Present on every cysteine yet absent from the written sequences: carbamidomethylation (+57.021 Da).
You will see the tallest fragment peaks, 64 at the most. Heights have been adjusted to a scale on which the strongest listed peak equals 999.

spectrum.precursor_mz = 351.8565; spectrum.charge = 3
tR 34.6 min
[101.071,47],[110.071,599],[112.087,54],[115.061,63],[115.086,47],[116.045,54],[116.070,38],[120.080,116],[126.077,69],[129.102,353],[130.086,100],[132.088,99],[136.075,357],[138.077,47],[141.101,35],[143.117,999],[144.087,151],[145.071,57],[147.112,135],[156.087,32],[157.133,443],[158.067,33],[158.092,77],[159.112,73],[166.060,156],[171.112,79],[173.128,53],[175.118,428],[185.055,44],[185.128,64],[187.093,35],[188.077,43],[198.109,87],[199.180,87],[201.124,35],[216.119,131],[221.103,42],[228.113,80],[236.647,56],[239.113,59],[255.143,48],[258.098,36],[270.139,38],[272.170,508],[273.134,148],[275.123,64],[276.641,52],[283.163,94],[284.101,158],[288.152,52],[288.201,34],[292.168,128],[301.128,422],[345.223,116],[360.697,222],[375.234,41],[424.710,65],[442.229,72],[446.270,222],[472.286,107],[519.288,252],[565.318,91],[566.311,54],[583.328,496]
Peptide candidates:
1. GIYHHTGLR	0.99
PTMs: none | Theoretical neutral mass: 1052.5516 Da | Precursor error: -3.7 ppm | Intensity explained: 53% | Backbone bonds with an ion: 7 of 8 | From protein: Dipeptidyl peptidase 1 (CTSC, P53634) | Organism: Homo sapiens | Order taken from the database: G1-I2
Identified fragments: 110.071: H immonium, 112.087: R-NH3 immonium, 136.075: Y immonium, 143.117: a2, 158.092: y1-NH3, 171.112: b2, 175.118: y1, 221.103: int(HT-H2O), 239.113: int(HT), 273.134: int(YH-CO), 275.123: int(HH), 283.163: y5-H2O^2, 288.201: y2, 292.168: y5^2, 301.128: int(YH), 345.223: y3, 360.697: y6^2, 442.229: y7^2, 446.270: y4, 565.318: y5-H2O, 583.328: y5

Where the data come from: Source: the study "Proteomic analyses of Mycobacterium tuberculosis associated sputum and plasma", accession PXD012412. Species in the dataset: Mycobacterium tuberculosis and Homo sapiens. Proteins digested by filter-aided sample preparation (FASP) with trypsin; shotgun LC-MS/MS on an Ultimate 3000 nano-LC coupled to a Q Exactive mass spectrometer, data-dependent acquisition. Conditions of this sample: extract: FASP tryptic digest. The digesting enzyme was trypsin. Acquisition: HCD on Q Exactive.